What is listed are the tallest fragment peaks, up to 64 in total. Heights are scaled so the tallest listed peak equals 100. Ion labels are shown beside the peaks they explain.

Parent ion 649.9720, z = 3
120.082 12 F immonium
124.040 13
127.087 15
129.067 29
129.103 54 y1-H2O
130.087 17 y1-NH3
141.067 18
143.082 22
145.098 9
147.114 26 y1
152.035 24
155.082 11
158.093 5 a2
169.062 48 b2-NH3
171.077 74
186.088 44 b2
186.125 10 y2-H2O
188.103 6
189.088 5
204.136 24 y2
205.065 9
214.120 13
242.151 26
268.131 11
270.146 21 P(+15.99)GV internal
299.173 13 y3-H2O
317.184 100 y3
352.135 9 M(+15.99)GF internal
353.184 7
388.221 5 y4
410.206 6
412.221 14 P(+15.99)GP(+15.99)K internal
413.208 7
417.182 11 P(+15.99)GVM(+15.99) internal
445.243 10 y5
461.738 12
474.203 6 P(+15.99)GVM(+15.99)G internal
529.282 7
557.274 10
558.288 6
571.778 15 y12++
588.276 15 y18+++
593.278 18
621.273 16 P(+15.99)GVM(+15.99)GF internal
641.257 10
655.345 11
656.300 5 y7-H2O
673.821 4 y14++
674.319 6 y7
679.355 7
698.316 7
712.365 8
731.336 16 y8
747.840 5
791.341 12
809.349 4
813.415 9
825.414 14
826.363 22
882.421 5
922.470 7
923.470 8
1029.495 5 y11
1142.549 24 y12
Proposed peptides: {"GQP(+15.99)GVM(+15.99)GFP(+15.99)GP(+15.99)KGNDGAP(+15.99)GK": "70%", "something unlisted": "30%"}
Neutral mass: 1946.894 Da

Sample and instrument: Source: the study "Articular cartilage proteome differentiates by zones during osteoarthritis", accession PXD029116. Sample from Homo sapiens. Experimental condition: material: articular cartilage; extract: superficial zone. Proteolysis was carried out with trypsin. The instrument in this experiment was Q Exactive.